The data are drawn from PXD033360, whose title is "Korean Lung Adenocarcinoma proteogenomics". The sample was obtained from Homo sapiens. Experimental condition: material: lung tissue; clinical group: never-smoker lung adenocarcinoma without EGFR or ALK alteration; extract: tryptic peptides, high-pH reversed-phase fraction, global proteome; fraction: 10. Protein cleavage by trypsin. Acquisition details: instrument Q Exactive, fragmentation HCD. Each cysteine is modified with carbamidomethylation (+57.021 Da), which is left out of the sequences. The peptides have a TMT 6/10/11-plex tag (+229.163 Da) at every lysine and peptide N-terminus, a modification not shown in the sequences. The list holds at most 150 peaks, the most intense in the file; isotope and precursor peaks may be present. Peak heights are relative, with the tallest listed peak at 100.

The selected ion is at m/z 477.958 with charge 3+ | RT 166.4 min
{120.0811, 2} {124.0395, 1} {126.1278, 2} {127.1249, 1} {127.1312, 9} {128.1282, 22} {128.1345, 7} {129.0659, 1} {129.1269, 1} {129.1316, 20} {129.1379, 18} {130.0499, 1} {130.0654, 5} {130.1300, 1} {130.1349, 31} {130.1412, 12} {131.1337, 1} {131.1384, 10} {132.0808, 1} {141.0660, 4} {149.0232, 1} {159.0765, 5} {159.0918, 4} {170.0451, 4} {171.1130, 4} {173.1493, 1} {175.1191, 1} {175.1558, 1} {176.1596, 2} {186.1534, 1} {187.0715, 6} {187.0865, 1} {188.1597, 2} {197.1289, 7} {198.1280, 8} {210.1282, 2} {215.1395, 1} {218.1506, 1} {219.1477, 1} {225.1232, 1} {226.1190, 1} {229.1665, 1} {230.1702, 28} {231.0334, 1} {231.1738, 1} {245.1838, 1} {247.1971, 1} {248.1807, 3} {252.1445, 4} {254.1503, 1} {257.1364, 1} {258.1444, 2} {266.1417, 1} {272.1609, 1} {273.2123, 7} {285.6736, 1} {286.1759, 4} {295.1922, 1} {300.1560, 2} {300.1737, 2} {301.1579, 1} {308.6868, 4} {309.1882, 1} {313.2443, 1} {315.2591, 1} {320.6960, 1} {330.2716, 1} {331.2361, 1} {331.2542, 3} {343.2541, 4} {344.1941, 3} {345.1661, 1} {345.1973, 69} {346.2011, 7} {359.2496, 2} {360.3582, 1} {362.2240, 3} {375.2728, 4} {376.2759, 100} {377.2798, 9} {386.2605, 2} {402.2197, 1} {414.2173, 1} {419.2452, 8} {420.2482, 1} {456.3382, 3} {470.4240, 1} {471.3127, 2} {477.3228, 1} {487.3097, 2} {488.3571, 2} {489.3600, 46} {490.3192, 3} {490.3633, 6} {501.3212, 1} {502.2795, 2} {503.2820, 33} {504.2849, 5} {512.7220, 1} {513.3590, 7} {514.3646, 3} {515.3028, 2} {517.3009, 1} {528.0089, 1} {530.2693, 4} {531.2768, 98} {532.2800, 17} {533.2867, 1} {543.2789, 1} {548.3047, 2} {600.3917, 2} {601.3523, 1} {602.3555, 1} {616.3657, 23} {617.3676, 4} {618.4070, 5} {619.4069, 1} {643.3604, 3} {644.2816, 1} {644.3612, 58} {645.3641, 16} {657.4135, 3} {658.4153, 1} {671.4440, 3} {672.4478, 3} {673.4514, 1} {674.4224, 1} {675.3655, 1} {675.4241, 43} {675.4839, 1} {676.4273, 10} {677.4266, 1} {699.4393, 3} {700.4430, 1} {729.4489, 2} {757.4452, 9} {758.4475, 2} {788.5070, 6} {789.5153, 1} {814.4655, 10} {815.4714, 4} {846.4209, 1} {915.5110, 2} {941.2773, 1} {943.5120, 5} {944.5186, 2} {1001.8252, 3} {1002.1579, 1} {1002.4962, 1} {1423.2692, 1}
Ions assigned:
376.28  y1
531.28  b2
345.20  b1
644.36  b3
489.36  y2
675.42  y4
503.28  a2
130.13  reporter
230.17  intact tag
616.37  a3
128.13  reporter
129.13  reporter
129.14  reporter
532.28  b2 isotope
645.36  b3 isotope
130.14  reporter
814.47  b5
676.43  y4 isotope
131.14  reporter
757.45  b4
127.13  reporter
377.28  y1 isotope
128.13  reporter
346.20  b1 isotope
187.07  int. GE
490.36  y2 isotope
788.51  y5
943.51  b6
618.41  y3
159.08  int. GE-28
504.28  a2 isotope
617.37  a3 isotope
815.47  b5 isotope
159.09  W immonium
171.11  int. LG
657.41  y4-18
915.51  a6
600.39  y3-18
300.16  int. LGE
729.45  a4
126.13  reporter
758.45  b4 isotope
359.25  y1-17
944.52  b6 isotope
127.12  reporter
658.42  y4-18 isotope
245.18  y2^2
130.13  reporter
789.52  y5 isotope
619.41  y3 isotope
231.17  intact tag isotope
677.43  y4 2nd isotope
129.13  reporter
533.29  b2 2nd isotope
131.13  reporter
301.16  int. LGE isotope
Best match: DWILGEIK
Conf.: 99%
PTMs: only the fixed ones
Calculated mass: 1430.8539 Da
Bond coverage: 7 of 7
Source protein: NADH dehydrogenase [ubiquinone] flavoprotein 1, mitochondrial (NDUFV1, P49821)
Species: Homo sapiens
Stretches of unproven order: none